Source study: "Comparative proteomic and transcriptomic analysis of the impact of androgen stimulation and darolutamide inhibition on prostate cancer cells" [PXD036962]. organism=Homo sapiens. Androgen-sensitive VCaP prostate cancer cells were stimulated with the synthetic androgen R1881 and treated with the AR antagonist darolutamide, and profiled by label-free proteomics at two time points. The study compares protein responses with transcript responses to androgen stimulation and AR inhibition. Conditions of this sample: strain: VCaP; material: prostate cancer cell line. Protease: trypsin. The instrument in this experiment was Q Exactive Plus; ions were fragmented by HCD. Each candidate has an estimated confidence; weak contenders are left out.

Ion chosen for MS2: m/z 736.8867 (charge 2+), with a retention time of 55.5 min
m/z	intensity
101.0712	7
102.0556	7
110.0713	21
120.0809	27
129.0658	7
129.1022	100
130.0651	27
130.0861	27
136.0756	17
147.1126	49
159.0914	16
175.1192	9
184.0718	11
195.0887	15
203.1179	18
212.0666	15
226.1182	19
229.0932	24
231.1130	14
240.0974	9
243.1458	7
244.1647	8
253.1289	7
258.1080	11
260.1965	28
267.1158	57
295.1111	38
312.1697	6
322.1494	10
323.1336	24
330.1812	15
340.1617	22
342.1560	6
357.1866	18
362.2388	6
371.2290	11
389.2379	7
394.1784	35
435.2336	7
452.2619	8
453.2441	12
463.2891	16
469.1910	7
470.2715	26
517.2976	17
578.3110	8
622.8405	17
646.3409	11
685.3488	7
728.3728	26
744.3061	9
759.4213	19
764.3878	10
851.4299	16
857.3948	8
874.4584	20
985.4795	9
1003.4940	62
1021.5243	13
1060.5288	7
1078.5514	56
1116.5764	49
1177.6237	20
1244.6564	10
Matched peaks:
  101.0712 imm. Q
  102.0556 imm. E
  129.1022 y1-H2O
  130.0861 y1-NH3
  147.1126 y1
  212.0666 b2-NH3
  229.0932 b2
  260.1965 y2
  340.1617 b3-NH3
  357.1866 b3
  371.2290 y3-H2O
  389.2379 y3
  452.2619 b4-H2O
  453.2441 b4-NH3
  470.2715 b4
  517.2976 y4
  622.8405 y10²⁺
  646.3409 y5
  728.3728 parent-NH3²⁺
  759.4213 y6
  874.4584 y7
  985.4795 y8-H2O
  1003.4940 y8
  1116.5764 y9
Peptide call: NNKIEDLEQEIK
Chance of being right: 99%
Other contenders: n/a
PTMs: none
Matched intensity: 48%
Cleavages seen: 10 of 11